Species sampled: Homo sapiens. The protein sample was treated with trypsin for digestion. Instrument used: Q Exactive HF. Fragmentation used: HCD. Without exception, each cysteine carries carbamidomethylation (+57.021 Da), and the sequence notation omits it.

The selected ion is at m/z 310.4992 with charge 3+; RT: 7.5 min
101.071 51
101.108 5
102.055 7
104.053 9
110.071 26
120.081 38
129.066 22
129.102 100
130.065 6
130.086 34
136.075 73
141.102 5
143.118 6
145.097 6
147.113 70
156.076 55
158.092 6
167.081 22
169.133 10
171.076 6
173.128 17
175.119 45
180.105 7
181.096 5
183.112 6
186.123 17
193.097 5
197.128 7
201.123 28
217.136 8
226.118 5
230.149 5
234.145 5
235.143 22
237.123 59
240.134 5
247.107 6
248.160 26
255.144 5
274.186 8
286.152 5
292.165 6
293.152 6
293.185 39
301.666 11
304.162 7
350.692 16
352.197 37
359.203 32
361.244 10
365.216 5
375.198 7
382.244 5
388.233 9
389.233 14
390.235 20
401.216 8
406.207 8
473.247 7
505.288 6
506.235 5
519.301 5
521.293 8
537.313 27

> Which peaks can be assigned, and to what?
y1 +H = 156.076 | y2 +V = 255.144 | y3 +P = 352.197 | y5 +GK = 537.313 | y6^2+ +Y = 350.692 | y7^2+ +T = 401.216 | b2 +GA = 129.066 | a2 = 101.071 | internal-GKPV = 382.244 | K immonium = 101.108 | H immonium = 110.071 | Y immonium = 136.075

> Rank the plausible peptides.
GATYGKPVH, very strong, 99%

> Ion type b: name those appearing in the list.
b2.